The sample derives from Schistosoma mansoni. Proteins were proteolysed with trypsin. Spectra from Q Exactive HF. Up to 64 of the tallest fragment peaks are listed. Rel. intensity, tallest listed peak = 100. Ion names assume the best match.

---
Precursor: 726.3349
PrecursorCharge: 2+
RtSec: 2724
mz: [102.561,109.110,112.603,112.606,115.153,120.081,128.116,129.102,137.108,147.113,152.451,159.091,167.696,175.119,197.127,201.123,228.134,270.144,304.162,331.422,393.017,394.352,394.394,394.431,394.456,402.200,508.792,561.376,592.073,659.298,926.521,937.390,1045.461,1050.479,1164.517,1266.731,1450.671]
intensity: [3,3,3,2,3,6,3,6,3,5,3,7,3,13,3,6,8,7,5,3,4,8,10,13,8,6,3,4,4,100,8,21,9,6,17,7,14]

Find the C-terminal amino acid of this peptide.
Arginine [R].

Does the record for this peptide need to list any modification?
No, none to report.

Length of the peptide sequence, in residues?
Peptide length = 12 residues.

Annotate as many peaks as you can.
175.119: y(1) +R
304.162: y(2) +E
659.298: y(5) +PEE
937.390: y(7) +YD
1050.479: y(8) +I
1164.517: y(9) +N
402.200: b(4)
270.144: b(3)-H2O
201.123: int(SI)
228.134: int(IN)

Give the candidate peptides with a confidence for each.
  SSINIYDPEEER	firm, 99%

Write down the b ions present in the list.
b4.